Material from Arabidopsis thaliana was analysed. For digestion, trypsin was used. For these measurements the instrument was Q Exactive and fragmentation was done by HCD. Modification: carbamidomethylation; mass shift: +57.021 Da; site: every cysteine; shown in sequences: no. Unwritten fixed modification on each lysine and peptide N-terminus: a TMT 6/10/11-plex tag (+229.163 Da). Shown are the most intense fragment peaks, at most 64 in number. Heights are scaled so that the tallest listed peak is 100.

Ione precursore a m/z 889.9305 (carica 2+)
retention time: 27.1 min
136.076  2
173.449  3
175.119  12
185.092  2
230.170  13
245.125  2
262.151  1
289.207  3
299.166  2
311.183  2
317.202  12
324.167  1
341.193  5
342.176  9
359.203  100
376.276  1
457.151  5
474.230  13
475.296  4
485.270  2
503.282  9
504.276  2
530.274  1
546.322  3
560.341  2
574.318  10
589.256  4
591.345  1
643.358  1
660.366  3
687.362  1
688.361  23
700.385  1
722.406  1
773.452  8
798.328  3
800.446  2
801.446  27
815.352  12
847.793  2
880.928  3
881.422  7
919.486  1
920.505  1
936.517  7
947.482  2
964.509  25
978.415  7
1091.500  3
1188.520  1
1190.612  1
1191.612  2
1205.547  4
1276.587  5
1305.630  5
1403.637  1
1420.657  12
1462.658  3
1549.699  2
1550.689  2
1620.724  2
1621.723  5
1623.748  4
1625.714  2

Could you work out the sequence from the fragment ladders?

Taking the precursor at m/z 889.9305 with its charge of 2+, we get a neutral mass of 1777.846 Da.

y ions in order from the C-terminus, measured from water plus a proton (19.018):
y1 175.119: +156.101 = R
y2 262.151: +87.032 = S
y3 359.203: +97.052 = P
y4 474.230: +115.027 = D
y5 589.256: +115.026 = D
y7 815.352: +226.096 = possibly E + P
y8 978.415: +163.063 = Y
y9 1091.500: +113.085 = L/I
y10 1205.547: +114.047 = N
y11 1276.587: +71.040 = A
y12 1462.658: +186.071 = W
MH+ - last y ion: 316.20 = S with the terminal +229.16

Beginning at a proton (1.007), read the b ions from the N-terminus:
b1 317.202: +316.195 = S with the terminal +229.16
b2 503.282: +186.080 = W
b3 574.318: +71.036 = A
b4 688.361: +114.043 = N
b5 801.446: +113.085 = L/I
b6 964.509: +163.063 = Y
b8 1190.612: +226.103 = possibly E + P
b9 1305.630: +115.018 = D
b10 1420.657: +115.027 = D
Going from the last b ion to the whole peptide (MH+ minus water): 340.19 = unidentified residues

These steps get as far as SWANLY(226.103 Da)DDPSR, leaving the gaps open. Mass does not tell L from I, so L stands for either.

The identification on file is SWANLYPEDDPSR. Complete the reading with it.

PE weighs 226.095, for the gap of 226.103.
The whole peptide comes to 1777.847 Da, against 1777.846 measured.

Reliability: almost certain, 99%
Peak labels:
- 136.08: imm Y
- 175.12: y1
- 185.09: internal PS
- 230.17: cleaved tag
- 245.13: y2-NH3
- 262.15: y2
- 289.21: a1
- 317.20: b1
- 341.19: y3-H2O
- 342.18: y3-NH3
- 359.20: y3
- 474.23: y4
- 485.27: b2-H2O
- 503.28: b2
- 546.32: a3
- 574.32: b3
- 589.26: y5
- 660.37: a4
- 688.36: b4
- 773.45: a5
- 798.33: y7-NH3
- 801.45: b5
- 815.35: y7
- 880.93: precursor-H2O^2
- 881.42: precursor-NH3^2
- 936.52: a6
- 947.48: b6-NH3
- 964.51: b6
- 978.42: y8
- 1091.50: y9
- 1188.52: y10-NH3
- 1190.61: b8
- 1191.61: b8 13C
- 1205.55: y10
- 1276.59: y11
- 1305.63: b9
- 1403.64: b10-NH3
- 1420.66: b10
- 1462.66: y12